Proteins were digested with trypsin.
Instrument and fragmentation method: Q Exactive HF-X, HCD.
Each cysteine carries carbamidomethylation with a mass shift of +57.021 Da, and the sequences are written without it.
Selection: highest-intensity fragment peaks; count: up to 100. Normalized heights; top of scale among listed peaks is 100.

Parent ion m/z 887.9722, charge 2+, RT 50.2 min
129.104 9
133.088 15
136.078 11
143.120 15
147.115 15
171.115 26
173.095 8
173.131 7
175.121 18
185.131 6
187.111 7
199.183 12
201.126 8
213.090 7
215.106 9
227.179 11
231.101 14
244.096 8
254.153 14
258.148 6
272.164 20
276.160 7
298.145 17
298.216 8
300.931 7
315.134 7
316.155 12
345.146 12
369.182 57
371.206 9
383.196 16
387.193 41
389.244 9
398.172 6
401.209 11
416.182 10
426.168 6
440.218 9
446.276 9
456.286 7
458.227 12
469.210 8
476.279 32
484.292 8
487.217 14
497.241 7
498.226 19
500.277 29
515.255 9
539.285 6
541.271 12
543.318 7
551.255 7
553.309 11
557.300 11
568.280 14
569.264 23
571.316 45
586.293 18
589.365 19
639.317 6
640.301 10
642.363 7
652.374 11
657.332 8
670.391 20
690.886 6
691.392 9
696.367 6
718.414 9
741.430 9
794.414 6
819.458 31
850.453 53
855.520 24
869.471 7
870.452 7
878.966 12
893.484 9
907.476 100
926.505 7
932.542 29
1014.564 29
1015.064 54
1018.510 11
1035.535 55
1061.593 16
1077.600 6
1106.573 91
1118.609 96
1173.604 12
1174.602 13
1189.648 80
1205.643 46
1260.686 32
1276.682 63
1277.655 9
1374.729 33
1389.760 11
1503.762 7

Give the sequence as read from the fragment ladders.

The precursor's neutral mass is 1773.930 Da, given m/z 887.9722 and charge 2+.

The y series goes from the C-terminus, and its starting value is water plus a proton (19.018):
y1 147.115: +128.097 = K
y2 276.160: +129.045 = E
y3 389.244: +113.084 = L/I
y4 476.279: +87.035 = S
y5 589.365: +113.086 = L/I
y6 718.414: +129.049 = E
y7 819.458: +101.044 = T
y8 932.542: +113.084 = L/I
y9 1061.593: +129.051 = E
y10 1118.609: +57.016 = G
y11 1189.648: +71.039 = A
y12 1260.686: +71.038 = A
y13 1374.729: +114.043 = N
y14 1503.762: +129.033 = E
From the end of the y ladder to the whole peptide (MH+): 271.18 = a stretch of undetermined residues

We read the b series from the N-terminus, starting from a proton (1.007):
b2 171.115: +170.108 = maybe A + V, or G + L/I; order not shown
b3 272.164: +101.049 = T
b4 401.209: +129.045 = E
b5 515.255: +114.046 = N
b6 586.293: +71.038 = A
b7 657.332: +71.039 = A

Sequence with mass gaps: [170.108]TENAAGELTELSLEK. Read L as L or I.

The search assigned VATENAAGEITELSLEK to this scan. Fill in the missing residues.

170.108 = VA (calculated 170.106)
Whole peptide: calculated 1773.900 Da, measured 1773.930.

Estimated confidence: high
What each peak is: y1 (147.115); y2 (276.160); y3 (389.244); y4 (476.279); y5 (589.365); y6 (718.414); y7 (819.458); y8 (932.542); y9 (1061.593); y10 (1118.609); y11 (1189.648); y12 (1260.686); y13 (1374.729); y14 (1503.762); b2 (171.115); b3 (272.164); b4 (401.209); b5 (515.255); b6 (586.293); b7 (657.332); y1-H2O (129.104); y2-H2O (258.148); b3-H2O (254.153); b4-H2O (383.196); b5-H2O (497.241); b5-NH3 (498.226); b6-H2O (568.280); b6-NH3 (569.264); b7-H2O (639.317); b7-NH3 (640.301); a2 (143.120); precursor-H2O(2+) (878.966); int(ENA) (315.134); int(TEN) (345.146); int(ATEN) (416.182)